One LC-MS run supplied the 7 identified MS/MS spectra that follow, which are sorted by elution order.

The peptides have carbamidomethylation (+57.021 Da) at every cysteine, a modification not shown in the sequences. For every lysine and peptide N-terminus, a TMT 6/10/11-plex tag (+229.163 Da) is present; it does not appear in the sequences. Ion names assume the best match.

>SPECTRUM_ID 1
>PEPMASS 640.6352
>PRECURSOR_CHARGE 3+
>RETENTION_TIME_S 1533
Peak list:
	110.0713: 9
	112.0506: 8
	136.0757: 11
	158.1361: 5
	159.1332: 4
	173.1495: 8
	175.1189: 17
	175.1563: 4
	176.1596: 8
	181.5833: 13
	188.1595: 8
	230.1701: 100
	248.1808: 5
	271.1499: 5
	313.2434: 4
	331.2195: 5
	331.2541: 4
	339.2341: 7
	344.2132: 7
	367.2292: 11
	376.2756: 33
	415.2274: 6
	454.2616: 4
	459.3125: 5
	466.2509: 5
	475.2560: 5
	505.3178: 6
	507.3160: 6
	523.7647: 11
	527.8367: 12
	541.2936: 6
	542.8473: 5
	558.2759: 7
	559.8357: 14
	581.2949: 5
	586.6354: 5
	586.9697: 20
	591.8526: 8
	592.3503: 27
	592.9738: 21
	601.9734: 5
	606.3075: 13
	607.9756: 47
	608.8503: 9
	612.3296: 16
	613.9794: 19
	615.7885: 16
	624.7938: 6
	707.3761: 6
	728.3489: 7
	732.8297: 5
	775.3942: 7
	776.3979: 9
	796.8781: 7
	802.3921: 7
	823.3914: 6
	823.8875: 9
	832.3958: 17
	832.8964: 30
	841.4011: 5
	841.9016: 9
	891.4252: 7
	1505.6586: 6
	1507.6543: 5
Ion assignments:
- y1, 376.2756
- y2, 505.3178
- y3, 592.3503
- y4, 707.3761
- b1, 367.2292
- b2, 454.2616
- b3, 541.2936
- b3++, 271.1499
- b4, 612.3296
- b5, 775.3942
- b6++, 466.2509
- b7++, 523.7647
- y5-H3PO4, 776.3979
- y6-H3PO4, 891.4252
- y11-H3PO4++, 728.3489
- b8-H3PO4++, 558.2759
- b9-H3PO4++, 615.7885
- a1, 339.2341
- precursor-H3PO4+++, 607.9756
- H immonium, 110.0713
- Y immonium, 136.0757
- tag ion, 230.1701
Leading candidate: HSSAYRDS(ph)DSEK, probability 0.99
Explained intensity: 49%
Protein's organism: Plasmodium falciparum

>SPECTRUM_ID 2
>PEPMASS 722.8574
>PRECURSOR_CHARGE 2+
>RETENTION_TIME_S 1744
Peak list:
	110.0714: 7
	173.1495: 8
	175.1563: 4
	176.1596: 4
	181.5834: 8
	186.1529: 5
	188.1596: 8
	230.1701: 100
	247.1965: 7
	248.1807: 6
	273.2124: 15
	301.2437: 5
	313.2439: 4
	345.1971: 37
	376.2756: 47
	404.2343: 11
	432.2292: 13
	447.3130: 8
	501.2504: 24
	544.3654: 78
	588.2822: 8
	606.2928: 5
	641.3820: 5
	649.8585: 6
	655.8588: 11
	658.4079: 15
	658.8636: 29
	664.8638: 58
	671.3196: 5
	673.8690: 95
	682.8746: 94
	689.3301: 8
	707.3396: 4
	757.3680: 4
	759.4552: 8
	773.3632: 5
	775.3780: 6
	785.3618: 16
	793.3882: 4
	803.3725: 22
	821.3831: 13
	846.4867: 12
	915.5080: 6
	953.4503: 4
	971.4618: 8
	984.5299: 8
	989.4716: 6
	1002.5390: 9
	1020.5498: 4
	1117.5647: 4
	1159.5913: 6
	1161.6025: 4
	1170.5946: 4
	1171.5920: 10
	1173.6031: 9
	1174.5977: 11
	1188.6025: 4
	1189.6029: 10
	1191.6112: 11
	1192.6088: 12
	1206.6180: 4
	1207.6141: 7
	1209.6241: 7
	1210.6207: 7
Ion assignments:
- y1, 376.2756
- y2, 447.3130
- y3, 544.3654
- y4, 658.4079
- y5, 759.4552
- y6, 846.4867
- b1, 345.1971
- b2, 432.2292
- y4-NH3, 641.3820
- y7-H3PO4, 915.5080
- y8-H3PO4, 1002.5390
- b3-H3PO4, 501.2504
- b4-H3PO4, 588.2822
- b5-H3PO4, 689.3301
- b6-H3PO4, 803.3725
- b8-H3PO4, 971.4618
- a2, 404.2343
- precursor-H3PO4++, 673.8690
- tag ion, 230.1701
Leading candidate: DSS(ph)STNPAK, probability 0.95
Explained intensity: 52%
Protein's organism: Plasmodium falciparum

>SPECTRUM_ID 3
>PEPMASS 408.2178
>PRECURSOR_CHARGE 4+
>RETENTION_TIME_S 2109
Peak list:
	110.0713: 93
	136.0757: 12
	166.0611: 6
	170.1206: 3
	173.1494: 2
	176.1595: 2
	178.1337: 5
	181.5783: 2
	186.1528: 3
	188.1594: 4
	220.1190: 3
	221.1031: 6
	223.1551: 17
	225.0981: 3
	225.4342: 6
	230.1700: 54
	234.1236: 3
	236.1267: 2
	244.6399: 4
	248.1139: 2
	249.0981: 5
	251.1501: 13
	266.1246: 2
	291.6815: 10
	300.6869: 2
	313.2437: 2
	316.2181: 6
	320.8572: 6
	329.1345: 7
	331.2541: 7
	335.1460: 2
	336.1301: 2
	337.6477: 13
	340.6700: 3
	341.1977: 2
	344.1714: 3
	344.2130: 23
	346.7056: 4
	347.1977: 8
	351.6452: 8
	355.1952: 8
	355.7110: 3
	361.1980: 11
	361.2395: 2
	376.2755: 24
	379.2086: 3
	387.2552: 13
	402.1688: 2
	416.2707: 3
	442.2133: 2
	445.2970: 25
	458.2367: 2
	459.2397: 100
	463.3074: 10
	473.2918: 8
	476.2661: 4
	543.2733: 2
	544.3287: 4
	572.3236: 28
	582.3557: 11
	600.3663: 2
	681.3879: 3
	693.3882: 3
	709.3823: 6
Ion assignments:
- y1, 376.2755
- y2, 543.2733
- y3++, 340.6700
- b1, 344.2130
- b2, 459.2397
- b3, 572.3236
- b4, 709.3823
- b4++, 355.1952
- y2-H3PO4, 445.2970
- y2-H3PO4++, 223.1551
- y3-H3PO4, 582.3557
- y3-H3PO4++, 291.6815
- y4-H3PO4++, 355.7110
- b2-NH3, 442.2133
- a1, 316.2181
- a3, 544.3287
- a4, 681.3879
- int. IH, 251.1501
- int. QH, 266.1246
- int. HIQ, 379.2086
- H immonium, 110.0713
- tag ion, 230.1700
Leading candidate: NDIHIQHS(ph)K, probability 0.99
Explained intensity: 69%
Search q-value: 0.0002
Protein's organism: Plasmodium falciparum

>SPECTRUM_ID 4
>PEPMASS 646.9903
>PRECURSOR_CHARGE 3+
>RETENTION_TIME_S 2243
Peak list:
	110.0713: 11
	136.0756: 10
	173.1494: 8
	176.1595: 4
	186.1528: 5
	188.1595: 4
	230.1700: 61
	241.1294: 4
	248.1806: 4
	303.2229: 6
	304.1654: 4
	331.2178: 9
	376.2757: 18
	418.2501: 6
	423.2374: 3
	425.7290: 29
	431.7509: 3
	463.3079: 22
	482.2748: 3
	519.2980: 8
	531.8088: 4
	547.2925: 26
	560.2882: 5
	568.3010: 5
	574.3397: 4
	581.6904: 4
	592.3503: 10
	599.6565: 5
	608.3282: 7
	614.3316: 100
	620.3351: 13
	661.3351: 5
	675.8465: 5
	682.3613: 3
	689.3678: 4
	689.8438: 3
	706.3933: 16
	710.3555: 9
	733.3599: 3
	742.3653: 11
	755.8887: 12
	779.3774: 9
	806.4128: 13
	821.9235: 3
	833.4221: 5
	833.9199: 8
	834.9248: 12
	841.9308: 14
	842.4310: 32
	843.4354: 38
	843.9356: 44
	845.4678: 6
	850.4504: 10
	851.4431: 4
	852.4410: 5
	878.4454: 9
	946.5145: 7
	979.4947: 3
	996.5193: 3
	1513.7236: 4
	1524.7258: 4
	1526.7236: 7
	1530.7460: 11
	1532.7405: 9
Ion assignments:
- y1, 376.2757
- y2, 463.3079
- y3, 592.3503
- y4, 706.3933
- y5++, 431.7509
- y6++, 482.2748
- y7++, 531.8088
- b1, 331.2178
- b2, 418.2501
- b3, 547.2925
- b4, 710.3555
- y3-H2O, 574.3397
- y4-NH3, 689.3678
- y5-NH3, 845.4678
- y5-NH3++, 423.2374
- y6-NH3, 946.5145
- y11-H3PO4++, 755.8887
- b5-H3PO4, 779.3774
- b6-H3PO4, 878.4454
- b7-H3PO4, 979.4947
- b8-H3PO4++, 568.3010
- b10-H3PO4++, 689.8438
- b11-H3PO4++, 733.3599
- a1, 303.2229
- a3, 519.2980
- a4, 682.3613
- precursor-H3PO4+++, 614.3316
- Y immonium, 136.0756
- tag ion, 230.1700
Leading candidate: TSEYS(ph)VTRNESK, probability 0.99
Explained intensity: 52%
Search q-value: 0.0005
Protein's organism: Plasmodium falciparum

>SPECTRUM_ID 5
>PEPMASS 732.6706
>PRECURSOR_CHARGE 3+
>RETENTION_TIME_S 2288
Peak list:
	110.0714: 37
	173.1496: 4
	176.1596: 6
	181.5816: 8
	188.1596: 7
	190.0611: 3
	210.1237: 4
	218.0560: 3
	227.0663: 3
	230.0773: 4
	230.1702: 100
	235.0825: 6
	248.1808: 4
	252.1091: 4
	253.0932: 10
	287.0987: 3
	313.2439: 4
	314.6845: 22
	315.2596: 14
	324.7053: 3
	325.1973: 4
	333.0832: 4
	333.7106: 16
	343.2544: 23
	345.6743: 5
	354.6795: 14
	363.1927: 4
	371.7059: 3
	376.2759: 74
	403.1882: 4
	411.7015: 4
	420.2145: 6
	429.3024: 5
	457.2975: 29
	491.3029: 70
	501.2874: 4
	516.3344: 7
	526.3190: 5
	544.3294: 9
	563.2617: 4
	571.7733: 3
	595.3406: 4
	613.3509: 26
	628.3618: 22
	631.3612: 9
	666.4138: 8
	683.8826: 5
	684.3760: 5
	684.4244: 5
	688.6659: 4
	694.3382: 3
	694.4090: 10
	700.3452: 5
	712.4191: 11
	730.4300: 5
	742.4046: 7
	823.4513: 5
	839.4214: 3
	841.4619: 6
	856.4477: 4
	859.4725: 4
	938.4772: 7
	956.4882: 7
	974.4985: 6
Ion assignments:
- y1, 376.2759
- y2, 491.3029
- y3, 628.3618
- y3++, 314.6845
- y4, 742.4046
- y4++, 371.7059
- y5, 856.4477
- y8++, 571.7733
- b1, 343.2544
- b2, 457.2975
- b3, 544.3294
- y4-NH3++, 363.1927
- y5-NH3, 839.4214
- y5-NH3++, 420.2145
- y8-NH3++, 563.2617
- b3-H2O, 526.3190
- b4-H3PO4, 613.3509
- b5-H3PO4, 712.4191
- b6-H3PO4, 841.4619
- b7-H3PO4, 956.4882
- a1, 315.2596
- a2, 429.3024
- a3, 516.3344
- int. ND, 230.0773
- int. NH, 252.1091
- int. HD, 253.0932
- int. DGN, 287.0987
- H immonium, 110.0714
- tag ion, 230.1702
Leading candidate: LNSS(ph)VEDGNDNNHDK, probability 0.90; LNS(ph)SVEDGNDNNHDK, probability 0.05
Explained intensity: 73%
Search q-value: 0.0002
Protein's organism: Plasmodium falciparum

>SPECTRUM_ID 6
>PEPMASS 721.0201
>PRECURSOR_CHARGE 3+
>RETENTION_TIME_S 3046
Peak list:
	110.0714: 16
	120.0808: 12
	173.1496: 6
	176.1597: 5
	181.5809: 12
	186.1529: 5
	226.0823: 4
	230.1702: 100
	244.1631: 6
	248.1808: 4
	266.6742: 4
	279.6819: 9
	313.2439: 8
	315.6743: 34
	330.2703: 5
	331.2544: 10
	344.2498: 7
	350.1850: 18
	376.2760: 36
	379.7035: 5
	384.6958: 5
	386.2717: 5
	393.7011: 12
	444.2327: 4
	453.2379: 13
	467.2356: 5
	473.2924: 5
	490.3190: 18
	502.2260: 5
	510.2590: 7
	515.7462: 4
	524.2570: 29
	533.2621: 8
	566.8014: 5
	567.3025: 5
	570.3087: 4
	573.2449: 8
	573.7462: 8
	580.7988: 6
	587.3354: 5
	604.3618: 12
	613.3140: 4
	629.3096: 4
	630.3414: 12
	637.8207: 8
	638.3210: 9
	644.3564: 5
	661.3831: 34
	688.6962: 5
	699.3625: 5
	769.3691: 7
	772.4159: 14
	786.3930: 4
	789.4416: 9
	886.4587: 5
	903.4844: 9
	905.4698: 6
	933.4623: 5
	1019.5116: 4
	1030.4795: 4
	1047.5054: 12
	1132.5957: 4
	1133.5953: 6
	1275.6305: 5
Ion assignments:
- y1, 376.2760
- y2, 490.3190
- y3, 604.3618
- y4, 661.3831
- y5, 789.4416
- y6, 903.4844
- b1, 386.2717
- b3, 630.3414
- b3++, 315.6743
- b7++, 573.2449
- y2-NH3, 473.2924
- y3-NH3, 587.3354
- y4-NH3, 644.3564
- y5-NH3, 772.4159
- y6-NH3, 886.4587
- b3-NH3, 613.3140
- b4-H3PO4, 699.3625
- b4-H3PO4++, 350.1850
- b5-H3PO4, 786.3930
- b5-H3PO4++, 393.7011
- b6-H3PO4, 933.4623
- b6-H3PO4++, 467.2356
- b7-H3PO4, 1047.5054
- b7-H3PO4++, 524.2570
- b8-H3PO4++, 580.7988
- b9-H3PO4++, 637.8207
- F immonium, 120.0808
- tag ion, 230.1702
- b7++ M+1, 573.7462
- b9-H3PO4++ M+1, 638.3210
Leading candidate: REDS(ph)SFNLNQGNNK, probability 0.98
Explained intensity: 68%
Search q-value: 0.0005
Protein's organism: Plasmodium falciparum

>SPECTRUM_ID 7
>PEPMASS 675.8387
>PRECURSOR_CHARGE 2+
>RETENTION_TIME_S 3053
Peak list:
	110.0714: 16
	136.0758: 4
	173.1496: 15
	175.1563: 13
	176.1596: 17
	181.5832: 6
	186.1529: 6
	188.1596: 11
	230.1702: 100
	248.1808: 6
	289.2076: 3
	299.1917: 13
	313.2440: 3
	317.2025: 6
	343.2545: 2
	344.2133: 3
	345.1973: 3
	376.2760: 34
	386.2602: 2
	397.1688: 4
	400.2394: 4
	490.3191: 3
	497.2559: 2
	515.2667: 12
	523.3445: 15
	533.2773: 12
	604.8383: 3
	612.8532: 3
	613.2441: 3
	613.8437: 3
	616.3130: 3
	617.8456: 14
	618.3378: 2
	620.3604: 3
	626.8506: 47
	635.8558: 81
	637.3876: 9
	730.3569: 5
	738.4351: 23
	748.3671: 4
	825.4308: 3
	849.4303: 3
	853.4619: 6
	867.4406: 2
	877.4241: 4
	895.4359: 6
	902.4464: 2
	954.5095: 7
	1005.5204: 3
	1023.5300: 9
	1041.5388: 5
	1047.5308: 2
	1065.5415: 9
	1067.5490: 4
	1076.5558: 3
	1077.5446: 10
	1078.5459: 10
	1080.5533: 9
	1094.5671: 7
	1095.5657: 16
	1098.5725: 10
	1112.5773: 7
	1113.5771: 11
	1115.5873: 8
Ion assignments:
- y1, 376.2760
- y2, 523.3445
- y3, 637.3876
- y4, 738.4351
- y5, 853.4619
- y6, 954.5095
- b1, 397.1688
- b3, 613.2441
- y3-NH3, 620.3604
- b2-H3PO4, 400.2394
- b3-H3PO4, 515.2667
- b4-H3PO4, 616.3130
- b5-H3PO4, 730.3569
- b6-H3PO4, 877.4241
- precursor-H3PO4++, 626.8506
- tag ion, 230.1702
Leading candidate: S(ph)TDTNFK, probability 0.98
Explained intensity: 41%
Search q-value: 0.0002
Protein's organism: Plasmodium falciparum

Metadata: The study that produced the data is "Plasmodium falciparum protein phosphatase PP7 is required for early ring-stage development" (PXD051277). The sample is from Plasmodium falciparum 3D7. The sample: strain: 3D7 DiCre PP7-HA:loxP; material: schizonts (saponin-lysed parasite pellet); medium: RPMI 1640 with Albumax II in human erythrocytes; extract: SMOAC phosphopeptide enrichment, basic reversed-phase fractionation; tmt channels: vehicle (DMSO) vs rapamycin-induced PP7 disruption, 5 each; fraction: fraction 4. The enzyme used for digestion was trypsin. For these measurements the instrument was Orbitrap Eclipse and fragmentation was done by HCD.